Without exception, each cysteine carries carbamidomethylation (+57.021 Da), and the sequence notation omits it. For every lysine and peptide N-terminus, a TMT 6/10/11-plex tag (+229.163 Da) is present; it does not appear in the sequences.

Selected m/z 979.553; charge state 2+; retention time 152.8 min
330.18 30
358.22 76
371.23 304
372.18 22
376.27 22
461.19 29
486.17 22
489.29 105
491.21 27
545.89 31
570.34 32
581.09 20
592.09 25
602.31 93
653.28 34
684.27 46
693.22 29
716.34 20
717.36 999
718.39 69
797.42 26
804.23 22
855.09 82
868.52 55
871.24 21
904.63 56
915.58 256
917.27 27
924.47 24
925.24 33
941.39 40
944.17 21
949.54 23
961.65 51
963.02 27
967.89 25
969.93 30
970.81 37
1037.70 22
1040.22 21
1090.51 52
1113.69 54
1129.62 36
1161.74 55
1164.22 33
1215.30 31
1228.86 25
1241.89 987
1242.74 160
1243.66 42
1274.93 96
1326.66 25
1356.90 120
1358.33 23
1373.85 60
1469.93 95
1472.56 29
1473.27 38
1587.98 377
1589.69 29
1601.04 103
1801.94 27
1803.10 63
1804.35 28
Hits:
1) QMLDPYLAIVVDPVR: secure, 99%
Mods: only the fixed ones; Formula: C87[13C]4H149N20[15N]O24S; Calculated monoisotopic mass: 1957.0910 Da; Explained intensity: 73%; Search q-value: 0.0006; Protein match: COP9 signalosome complex subunit 5 (PAPYR_10535, A0ABQ8U5U2); Observed mass: 1957.091 Da; Order not fixed by the main ion series: P5-L7, P13-R15
Peak assignments: 371.23 = y3 +PVR | 486.17 = y4 +D | 684.27 = y6 +VV | 868.52 = y8 +AI | 1241.89 = y11 +PYL | 1356.90 = y12 +D | 1469.93 = y13 +L | 1601.04 = y14 +M | 358.22 = b1 +Q | 489.29 = b2 +M | 602.31 = b3 +L | 717.36 = b4 +D | 1090.51 = b7 +PYL | 1161.74 = b8 +A | 1274.93 = b9 +I | 1373.85 = b10 +V | 1587.98 = b12 +VD | 330.18 = a1 | 461.19 = a2 | 949.54 = a6 | 970.81 = parent-H2O^2+ | 372.18 = y3 iso1 | 718.39 = b4 iso1 | 1242.74 = y11 iso1

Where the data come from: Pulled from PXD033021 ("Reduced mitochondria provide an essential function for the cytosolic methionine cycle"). The specimen is from Paratrimastix pyriformis. Experimental condition: material: cells; tmt channels: differential centrifugation subcellular fractions (LOPIT). Protease for the digest: trypsin. Fragment spectra were generated by CID and measured on Orbitrap Fusion. Expect fragment mass errors of up to 0.5 m/z.